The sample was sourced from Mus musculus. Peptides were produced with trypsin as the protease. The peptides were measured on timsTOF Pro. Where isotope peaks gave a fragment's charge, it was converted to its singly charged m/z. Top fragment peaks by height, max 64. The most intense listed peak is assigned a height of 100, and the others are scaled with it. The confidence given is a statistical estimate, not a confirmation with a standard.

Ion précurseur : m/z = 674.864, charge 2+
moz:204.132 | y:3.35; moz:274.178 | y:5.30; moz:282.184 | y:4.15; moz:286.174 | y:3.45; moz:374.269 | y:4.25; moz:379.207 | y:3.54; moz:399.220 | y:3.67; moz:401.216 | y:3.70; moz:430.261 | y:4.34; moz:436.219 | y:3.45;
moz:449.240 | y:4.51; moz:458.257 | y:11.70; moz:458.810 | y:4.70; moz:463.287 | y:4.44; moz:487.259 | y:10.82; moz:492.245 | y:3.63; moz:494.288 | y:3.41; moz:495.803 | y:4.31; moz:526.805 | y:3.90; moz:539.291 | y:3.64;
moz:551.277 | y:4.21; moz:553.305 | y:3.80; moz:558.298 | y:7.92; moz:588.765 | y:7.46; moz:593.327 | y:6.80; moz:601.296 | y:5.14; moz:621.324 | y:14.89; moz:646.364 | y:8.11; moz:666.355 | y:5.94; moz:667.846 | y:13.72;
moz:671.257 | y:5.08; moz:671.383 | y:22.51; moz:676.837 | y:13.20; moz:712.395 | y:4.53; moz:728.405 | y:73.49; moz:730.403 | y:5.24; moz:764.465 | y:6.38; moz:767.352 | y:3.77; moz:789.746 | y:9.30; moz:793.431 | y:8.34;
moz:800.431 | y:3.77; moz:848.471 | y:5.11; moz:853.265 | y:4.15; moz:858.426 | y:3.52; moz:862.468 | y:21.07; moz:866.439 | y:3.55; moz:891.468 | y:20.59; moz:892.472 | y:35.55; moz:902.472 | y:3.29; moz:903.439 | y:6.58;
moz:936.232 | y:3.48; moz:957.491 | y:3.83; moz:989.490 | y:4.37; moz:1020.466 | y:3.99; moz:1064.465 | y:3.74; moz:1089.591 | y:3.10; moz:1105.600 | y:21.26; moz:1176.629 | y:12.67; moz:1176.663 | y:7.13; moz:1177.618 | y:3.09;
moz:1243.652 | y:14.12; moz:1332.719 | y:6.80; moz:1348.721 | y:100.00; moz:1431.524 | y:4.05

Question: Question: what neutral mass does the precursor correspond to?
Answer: From (m/z − 1.00728) × 2 we get 1347.713 Da.

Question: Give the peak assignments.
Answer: 487.26 = y4, 558.30 = y5, 671.38 = y6, 728.41 = y7, 891.47 = y8, 1105.60 = y9, 553.31 = y9++, 1176.63 = y10, 458.26 = b4, 621.32 = b5, 862.47 = b8, 593.33 = a5, 666.36 = parent-NH3++, 1348.72 = parent, 449.24 = AK[hydroxyisobutyryl]Y internal

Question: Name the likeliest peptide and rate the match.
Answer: TAAK[hydroxyisobutyryl]YGLASQPR
Match probability: 90%

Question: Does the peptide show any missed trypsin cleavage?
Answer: None were missed.

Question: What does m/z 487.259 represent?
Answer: mz=487.259; ion=y4; description=the last 4 residues (SQPR), charge 1+